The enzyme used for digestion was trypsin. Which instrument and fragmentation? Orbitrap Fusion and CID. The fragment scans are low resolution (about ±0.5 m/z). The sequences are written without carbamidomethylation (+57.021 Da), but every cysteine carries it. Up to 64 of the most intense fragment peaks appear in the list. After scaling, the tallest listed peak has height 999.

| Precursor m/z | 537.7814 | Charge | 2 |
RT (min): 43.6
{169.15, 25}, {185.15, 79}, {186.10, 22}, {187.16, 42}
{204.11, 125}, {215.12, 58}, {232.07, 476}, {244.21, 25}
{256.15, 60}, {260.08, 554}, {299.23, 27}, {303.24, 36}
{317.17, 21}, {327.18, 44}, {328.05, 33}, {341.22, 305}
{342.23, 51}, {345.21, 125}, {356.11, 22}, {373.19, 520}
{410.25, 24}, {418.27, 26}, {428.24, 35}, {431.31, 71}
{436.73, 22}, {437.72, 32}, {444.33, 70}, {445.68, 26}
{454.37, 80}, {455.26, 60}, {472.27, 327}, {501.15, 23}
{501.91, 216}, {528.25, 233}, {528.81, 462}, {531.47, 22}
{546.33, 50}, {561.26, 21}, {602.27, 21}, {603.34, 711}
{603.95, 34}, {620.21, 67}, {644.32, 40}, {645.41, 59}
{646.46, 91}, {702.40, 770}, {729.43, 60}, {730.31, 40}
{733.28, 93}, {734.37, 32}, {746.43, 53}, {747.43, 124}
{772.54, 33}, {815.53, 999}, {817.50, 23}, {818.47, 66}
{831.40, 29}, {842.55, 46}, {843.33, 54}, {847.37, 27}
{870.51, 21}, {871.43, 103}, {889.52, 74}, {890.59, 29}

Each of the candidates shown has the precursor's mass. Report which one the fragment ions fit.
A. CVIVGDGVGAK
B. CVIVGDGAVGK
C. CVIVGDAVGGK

CVIVGDGAVGK, listed as B. The counts of b and y ions that match are 10 for A, 14 for B and 12 for C.

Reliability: firm
Peak labels:
y2-NH3	187.16
y2	204.11
a2	232.07
b2	260.08
y3	303.24
a3	345.21
b3	373.19
y5	431.31
a4	444.33
b4	472.27
y6-H2O	528.25
p-H2O 2+	528.81
y6	546.33
y7	603.34
b6	644.32
y8	702.40
y9	815.53
b9	871.43